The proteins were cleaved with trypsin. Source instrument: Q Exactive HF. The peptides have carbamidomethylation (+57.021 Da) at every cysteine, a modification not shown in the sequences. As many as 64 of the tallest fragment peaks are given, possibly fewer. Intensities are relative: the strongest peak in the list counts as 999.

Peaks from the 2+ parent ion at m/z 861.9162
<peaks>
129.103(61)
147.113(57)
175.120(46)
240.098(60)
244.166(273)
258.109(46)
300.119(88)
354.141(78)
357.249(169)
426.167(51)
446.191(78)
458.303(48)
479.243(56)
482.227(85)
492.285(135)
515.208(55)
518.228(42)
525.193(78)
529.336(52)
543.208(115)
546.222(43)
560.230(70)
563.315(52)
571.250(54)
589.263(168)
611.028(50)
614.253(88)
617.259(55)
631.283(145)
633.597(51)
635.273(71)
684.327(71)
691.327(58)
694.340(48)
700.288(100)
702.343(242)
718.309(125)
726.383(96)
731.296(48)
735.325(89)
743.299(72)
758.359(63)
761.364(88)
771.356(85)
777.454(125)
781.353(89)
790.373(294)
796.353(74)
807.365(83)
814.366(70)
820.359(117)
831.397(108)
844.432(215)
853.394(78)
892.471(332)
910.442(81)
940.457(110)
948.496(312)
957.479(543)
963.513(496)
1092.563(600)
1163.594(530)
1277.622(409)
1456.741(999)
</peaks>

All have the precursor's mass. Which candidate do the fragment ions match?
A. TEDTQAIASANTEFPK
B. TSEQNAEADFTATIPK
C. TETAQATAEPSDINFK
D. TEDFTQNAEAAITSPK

B fits best.

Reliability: 99%
Annotation: {"y1-18": 129.103, "y1": 147.113, "y2": 244.166, "b3-18": 300.119, "y3": 357.249, "b4": 446.191, "y4": 458.303, "y5": 529.336, "b5-17": 543.208, "b5": 560.230, "b6-17": 614.253, "y13-18(2+)": 694.340, "b7-17": 743.299, "y7": 777.454, "p-17(2+)": 853.394, "y8": 892.471, "y9": 963.513, "y10": 1092.563, "y11": 1163.594, "y12": 1277.622}